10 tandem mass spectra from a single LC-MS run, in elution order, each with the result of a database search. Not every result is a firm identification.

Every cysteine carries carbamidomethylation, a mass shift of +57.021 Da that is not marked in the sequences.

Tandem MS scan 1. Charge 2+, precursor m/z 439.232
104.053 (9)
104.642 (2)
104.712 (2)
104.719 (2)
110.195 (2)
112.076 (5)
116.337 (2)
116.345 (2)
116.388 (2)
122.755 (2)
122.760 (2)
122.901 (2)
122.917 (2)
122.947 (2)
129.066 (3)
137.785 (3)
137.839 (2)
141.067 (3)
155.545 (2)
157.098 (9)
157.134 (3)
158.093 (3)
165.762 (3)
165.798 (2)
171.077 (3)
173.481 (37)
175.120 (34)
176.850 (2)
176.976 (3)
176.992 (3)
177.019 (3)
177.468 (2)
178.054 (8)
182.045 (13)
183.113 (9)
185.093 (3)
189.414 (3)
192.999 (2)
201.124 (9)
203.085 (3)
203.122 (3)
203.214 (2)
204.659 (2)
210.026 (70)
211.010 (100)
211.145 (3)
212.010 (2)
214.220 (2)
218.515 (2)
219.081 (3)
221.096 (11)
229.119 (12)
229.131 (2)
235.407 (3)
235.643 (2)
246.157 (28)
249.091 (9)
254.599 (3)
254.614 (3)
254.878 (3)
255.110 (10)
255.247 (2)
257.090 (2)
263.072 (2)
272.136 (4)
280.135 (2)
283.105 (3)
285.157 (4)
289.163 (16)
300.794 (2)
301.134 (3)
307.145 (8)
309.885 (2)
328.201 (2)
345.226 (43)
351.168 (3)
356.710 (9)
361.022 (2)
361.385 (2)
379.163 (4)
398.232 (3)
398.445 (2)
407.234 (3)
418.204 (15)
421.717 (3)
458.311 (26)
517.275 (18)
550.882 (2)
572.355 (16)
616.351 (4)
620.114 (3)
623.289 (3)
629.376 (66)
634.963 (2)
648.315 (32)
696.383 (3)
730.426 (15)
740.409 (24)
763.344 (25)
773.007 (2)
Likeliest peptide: M(+15.99)TGNIVAR (0.99)
Fragment matches: imm M = 104.053, y1-NH3 = 158.093, y1 = 175.120, b2-CH4SO = 185.093, a2 = 221.096, y2-NH3 = 229.131, y2 = 246.157, b2 = 249.091, internal GNI = 285.157, y3-NH3 = 328.201, y3 = 345.226, y7-H2O(2+) = 356.710, parent-CH4SO(2+) = 407.234, y4 = 458.311, y5 = 572.355, y6 = 629.376, y7 = 730.426
Likely also present: LDMVENR (2+, m/z 438.72): b2 = 229.119, y2 = 289.163, y3 = 418.204, y4 = 517.275, y5 = 648.315, y6 = 763.344

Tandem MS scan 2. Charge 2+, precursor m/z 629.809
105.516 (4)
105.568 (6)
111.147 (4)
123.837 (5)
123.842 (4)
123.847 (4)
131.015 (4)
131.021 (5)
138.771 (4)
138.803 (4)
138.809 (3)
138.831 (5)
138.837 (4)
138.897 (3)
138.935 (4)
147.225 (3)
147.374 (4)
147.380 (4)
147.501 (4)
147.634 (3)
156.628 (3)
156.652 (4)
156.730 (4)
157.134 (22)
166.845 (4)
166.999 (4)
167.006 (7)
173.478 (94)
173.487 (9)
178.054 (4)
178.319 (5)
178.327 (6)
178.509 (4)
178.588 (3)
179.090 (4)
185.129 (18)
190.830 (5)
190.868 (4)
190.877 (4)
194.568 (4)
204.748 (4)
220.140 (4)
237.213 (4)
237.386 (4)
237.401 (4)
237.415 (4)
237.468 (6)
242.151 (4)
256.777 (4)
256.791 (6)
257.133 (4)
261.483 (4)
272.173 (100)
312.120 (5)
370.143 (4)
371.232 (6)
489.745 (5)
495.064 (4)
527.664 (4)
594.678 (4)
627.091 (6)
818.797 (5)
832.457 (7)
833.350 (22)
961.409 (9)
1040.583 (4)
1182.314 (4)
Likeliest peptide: AIIQAEMDDPR (0.90)
Fragment matches: a2 = 157.134, b2 = 185.129, y2 = 272.173, y7 = 833.350, y8 = 961.409

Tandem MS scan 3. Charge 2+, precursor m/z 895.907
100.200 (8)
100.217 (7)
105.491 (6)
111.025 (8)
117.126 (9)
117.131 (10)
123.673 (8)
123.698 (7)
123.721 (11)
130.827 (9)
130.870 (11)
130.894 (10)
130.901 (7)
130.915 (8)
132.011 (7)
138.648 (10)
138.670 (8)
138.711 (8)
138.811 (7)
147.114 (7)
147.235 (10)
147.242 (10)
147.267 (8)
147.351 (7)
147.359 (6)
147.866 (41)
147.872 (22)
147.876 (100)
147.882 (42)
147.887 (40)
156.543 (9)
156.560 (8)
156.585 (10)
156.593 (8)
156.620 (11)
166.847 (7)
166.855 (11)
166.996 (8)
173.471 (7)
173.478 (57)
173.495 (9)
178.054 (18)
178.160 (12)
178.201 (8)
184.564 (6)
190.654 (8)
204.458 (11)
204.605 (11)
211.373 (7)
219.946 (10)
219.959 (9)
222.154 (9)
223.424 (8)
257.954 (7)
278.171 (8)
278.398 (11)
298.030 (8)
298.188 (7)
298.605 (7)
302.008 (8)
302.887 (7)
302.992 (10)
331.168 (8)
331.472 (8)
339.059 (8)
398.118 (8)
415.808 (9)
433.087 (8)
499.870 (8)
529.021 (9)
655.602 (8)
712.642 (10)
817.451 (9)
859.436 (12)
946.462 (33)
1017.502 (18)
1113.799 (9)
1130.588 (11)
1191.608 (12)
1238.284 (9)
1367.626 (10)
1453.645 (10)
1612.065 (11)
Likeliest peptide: EASDEELASGLGIDDNR (0.90)
Fragment matches: y8 = 859.436, y9 = 946.462, y10 = 1017.502, y11 = 1130.588

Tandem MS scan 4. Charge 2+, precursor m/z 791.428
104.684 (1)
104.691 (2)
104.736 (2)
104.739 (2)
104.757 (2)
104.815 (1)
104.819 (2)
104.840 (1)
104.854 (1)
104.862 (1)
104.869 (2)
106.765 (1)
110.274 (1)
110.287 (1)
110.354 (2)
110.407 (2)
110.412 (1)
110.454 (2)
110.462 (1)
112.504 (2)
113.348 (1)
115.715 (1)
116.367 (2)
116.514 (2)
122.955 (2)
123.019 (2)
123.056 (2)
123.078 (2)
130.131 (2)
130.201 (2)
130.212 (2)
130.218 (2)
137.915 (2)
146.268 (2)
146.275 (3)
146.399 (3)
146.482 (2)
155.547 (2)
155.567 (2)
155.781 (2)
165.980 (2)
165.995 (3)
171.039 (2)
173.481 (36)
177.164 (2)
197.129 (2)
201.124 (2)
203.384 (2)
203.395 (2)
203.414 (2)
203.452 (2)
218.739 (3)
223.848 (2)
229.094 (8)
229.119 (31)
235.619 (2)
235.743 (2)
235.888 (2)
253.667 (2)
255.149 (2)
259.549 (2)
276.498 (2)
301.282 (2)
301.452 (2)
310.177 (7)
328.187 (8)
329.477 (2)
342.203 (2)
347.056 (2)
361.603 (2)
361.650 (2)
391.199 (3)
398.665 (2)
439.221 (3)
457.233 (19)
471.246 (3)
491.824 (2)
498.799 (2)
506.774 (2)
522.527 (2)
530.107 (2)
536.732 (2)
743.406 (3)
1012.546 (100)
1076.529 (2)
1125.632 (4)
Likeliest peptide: EVVEIPATSIEAAPR (0.90)
Fragment matches: a2 = 201.124, b2 = 229.119, y2-NH3 = 255.149, b3-H2O = 310.177, b3 = 328.187, internal VEI = 342.203, b4-H2O = 439.221, b4 = 457.233, y10(2+) = 506.774, y7 = 743.406, y10 = 1012.546, y11 = 1125.632

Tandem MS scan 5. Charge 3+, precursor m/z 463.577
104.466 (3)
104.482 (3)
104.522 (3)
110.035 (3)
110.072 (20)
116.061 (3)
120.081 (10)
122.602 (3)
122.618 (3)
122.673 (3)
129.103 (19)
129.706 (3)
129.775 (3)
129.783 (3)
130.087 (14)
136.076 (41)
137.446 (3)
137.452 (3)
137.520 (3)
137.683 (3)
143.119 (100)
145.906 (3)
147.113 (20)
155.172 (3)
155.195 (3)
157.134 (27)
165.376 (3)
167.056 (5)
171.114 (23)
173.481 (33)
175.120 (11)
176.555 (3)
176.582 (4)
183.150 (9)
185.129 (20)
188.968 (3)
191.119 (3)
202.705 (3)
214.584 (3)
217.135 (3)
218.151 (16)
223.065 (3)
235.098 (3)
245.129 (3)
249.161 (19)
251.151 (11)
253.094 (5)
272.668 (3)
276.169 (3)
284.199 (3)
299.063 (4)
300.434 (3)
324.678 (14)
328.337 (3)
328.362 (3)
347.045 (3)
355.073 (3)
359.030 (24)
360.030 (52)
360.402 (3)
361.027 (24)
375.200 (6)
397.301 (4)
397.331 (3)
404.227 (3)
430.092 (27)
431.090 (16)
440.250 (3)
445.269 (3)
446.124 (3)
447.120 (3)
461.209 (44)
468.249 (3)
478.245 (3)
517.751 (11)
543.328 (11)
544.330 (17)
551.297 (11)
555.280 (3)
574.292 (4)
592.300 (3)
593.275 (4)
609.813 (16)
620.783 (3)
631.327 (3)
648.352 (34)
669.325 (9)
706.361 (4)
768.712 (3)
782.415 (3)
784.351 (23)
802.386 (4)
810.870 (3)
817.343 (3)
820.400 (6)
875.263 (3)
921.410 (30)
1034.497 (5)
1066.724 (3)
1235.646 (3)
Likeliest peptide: AVALLHDNSSYAK (0.99)
Fragment matches: imm H = 110.072, y1-H2O = 129.103, y1-NH3 = 130.087, imm Y = 136.076, a2 = 143.119, y1 = 147.113, b2 = 171.114, y2 = 218.151, internal VAL = 284.199, y8(2+) = 461.209, y4 = 468.249, y9(2+) = 517.751, y5 = 555.280, y10(2+) = 574.292, y11(2+) = 609.813, y6 = 669.325, y7 = 784.351, y8 = 921.410, y9 = 1034.497

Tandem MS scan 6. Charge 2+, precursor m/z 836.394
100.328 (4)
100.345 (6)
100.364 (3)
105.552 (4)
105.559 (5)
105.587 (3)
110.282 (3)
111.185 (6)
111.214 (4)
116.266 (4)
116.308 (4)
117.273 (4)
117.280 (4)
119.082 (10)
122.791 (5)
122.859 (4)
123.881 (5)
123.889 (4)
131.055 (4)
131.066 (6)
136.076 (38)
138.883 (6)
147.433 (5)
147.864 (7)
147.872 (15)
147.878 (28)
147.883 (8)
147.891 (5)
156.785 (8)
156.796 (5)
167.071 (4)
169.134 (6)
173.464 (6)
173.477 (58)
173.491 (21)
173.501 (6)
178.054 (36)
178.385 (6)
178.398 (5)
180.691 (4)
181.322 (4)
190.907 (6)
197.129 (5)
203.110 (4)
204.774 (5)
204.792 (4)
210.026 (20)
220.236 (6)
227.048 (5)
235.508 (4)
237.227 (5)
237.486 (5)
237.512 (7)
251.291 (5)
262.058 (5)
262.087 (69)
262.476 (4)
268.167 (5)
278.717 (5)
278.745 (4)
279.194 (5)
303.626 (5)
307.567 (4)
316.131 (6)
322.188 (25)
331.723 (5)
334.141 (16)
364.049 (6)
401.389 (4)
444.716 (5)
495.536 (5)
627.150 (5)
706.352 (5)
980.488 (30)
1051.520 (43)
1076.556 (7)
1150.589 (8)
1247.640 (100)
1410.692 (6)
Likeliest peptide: TCYPVASTNLQDFR (0.90)
Fragment matches: imm Y = 136.076, b2 = 262.087, internal PVA = 268.167, y2 = 322.188, y8 = 980.488, y9 = 1051.520, y10 = 1150.589, y11 = 1247.640

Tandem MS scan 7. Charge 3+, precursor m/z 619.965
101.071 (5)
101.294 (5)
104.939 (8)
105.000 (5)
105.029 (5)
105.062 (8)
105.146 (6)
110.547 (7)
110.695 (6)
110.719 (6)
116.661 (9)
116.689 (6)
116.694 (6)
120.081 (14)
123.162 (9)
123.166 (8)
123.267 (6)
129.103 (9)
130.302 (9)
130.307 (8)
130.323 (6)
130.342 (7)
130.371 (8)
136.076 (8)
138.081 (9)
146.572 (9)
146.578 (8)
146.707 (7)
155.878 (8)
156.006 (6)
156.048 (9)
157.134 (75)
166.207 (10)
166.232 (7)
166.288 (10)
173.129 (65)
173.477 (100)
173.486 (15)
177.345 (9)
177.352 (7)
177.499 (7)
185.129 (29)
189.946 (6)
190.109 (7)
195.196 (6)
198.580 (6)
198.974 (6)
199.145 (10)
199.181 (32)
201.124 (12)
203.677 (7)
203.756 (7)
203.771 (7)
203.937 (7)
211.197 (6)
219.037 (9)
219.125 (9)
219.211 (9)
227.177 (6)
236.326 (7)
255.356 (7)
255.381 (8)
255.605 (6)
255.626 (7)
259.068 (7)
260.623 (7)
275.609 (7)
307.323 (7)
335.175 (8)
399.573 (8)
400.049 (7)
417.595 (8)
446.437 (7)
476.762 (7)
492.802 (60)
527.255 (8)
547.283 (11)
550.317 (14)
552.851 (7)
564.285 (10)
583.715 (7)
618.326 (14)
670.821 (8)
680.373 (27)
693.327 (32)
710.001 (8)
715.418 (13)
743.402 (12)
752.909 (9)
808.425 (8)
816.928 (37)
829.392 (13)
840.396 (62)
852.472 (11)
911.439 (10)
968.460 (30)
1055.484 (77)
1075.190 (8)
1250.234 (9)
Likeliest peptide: SLTTDTEEEHIEANLR (0.90)
Fragment matches: a2 = 173.129, b2 = 201.124, y11(2+) = 670.821, y6 = 715.418, y14(2+) = 829.392, y7 = 852.472

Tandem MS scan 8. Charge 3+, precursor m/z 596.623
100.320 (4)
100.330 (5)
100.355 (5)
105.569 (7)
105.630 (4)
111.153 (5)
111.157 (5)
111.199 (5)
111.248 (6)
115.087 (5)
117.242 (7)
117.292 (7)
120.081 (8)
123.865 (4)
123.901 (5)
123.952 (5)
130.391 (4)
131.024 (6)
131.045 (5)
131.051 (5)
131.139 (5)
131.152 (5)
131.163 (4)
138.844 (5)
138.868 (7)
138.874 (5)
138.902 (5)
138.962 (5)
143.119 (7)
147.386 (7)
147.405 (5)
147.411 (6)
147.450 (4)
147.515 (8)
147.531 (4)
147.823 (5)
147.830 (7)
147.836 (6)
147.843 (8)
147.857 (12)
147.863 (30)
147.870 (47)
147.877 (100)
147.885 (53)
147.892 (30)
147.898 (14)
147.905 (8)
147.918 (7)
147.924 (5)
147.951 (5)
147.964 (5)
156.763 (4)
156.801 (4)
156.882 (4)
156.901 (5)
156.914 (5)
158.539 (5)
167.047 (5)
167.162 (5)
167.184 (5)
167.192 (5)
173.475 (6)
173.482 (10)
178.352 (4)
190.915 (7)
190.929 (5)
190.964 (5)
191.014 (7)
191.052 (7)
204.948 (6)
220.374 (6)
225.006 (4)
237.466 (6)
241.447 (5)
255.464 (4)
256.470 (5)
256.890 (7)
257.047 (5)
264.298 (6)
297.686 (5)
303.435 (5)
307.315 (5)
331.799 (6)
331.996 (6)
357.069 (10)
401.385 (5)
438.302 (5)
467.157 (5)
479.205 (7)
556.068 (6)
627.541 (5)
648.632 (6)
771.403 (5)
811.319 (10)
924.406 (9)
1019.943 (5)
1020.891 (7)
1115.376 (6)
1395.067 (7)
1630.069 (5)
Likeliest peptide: AAGLEVSHVITACGSCR (0.60); else another sequence or form (0.40)
Fragment matches: a2 = 115.087, y4 = 479.205, y7 = 811.319, y8 = 924.406

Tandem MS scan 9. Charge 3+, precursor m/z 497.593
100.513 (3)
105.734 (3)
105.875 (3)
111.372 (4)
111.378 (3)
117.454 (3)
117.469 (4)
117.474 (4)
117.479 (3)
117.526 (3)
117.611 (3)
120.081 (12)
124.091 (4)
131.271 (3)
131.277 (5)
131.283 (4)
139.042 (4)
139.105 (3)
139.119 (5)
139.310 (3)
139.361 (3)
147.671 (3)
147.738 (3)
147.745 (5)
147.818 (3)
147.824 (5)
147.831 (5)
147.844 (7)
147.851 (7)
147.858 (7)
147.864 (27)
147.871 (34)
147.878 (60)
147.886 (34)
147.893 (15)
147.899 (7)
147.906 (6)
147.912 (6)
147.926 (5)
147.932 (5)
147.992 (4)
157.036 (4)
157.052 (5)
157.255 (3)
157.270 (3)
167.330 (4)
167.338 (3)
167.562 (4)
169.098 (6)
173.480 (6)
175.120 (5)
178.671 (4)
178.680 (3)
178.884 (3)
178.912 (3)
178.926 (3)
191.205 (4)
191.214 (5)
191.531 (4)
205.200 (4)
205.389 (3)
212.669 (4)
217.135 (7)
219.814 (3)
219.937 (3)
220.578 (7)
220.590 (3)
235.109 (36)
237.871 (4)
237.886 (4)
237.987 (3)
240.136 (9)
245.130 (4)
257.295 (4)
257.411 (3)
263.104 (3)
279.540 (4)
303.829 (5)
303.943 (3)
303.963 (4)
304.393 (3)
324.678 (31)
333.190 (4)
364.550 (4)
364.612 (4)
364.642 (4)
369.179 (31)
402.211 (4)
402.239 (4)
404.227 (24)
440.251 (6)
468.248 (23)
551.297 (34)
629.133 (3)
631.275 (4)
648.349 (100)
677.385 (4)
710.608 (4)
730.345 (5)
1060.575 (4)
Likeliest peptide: DFPAAEVIPFASAR (0.99)
Fragment matches: imm F = 120.081, y1 = 175.120, a2 = 235.109, internal PAA = 240.136, b2 = 263.104, y6(2+) = 324.678, y3 = 333.190, internal PAAE = 369.179, y4 = 404.227, internal PAAEV = 468.248, y5 = 551.297, b6 = 631.275, y6 = 648.349, b7 = 730.345, y10 = 1060.575

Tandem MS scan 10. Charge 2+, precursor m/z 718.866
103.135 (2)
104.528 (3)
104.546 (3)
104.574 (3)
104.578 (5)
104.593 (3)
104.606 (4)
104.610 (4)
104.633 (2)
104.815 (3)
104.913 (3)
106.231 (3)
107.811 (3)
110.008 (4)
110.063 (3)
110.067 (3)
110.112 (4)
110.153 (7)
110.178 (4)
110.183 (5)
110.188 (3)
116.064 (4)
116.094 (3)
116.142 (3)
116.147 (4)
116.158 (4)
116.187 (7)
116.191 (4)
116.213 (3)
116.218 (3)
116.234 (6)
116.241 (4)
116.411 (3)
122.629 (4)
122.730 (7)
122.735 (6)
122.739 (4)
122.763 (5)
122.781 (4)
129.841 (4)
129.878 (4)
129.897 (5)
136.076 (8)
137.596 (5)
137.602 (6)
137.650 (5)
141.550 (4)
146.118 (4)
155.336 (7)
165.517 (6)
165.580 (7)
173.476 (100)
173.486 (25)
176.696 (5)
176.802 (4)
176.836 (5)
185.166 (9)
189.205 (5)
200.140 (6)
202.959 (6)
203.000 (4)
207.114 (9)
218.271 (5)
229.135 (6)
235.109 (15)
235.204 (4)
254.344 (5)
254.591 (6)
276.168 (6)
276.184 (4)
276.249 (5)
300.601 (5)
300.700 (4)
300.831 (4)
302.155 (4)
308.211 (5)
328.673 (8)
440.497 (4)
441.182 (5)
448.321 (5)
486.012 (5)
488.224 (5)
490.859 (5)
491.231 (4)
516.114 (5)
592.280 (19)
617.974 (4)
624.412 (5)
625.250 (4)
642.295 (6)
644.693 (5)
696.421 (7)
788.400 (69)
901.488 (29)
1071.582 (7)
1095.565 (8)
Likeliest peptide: YAMGLLPVIGCDK (0.90)
Fragment matches: imm Y = 136.076, a2 = 207.114, b2 = 235.109, internal MGL = 302.155, y5 = 592.280, internal PVIGCD = 642.295, y7 = 788.400, y8 = 901.488, y10 = 1071.582

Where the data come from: Species of origin: Nitratidesulfovibrio vulgaris str. Hildenborough. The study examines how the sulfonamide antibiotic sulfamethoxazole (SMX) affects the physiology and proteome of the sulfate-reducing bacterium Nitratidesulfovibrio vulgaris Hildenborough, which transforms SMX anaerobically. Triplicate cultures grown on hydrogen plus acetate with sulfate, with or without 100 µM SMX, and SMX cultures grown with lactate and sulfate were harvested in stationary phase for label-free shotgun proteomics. Cell pellets freeze-thaw lysed, deoxycholate, DTT/IAA, in-solution trypsin digestion, BSA spike, C18 ziptip desalting; nanoLC C18 120-min gradient, Orbitrap Fusion positive mode, CID MS2 in ion trap, label-free. The sample: strain: Hildenborough DSM 644; material: whole cell pellet; treatment: no sulfamethoxazole; dose: 0 µM; medium: hydrogen, acetate, sulfate; time: day 31, late stationary phase; extract: tryptic digest of crude extract. Digestion was done with trypsin. Instrument: Orbitrap Fusion; fragmentation: HCD.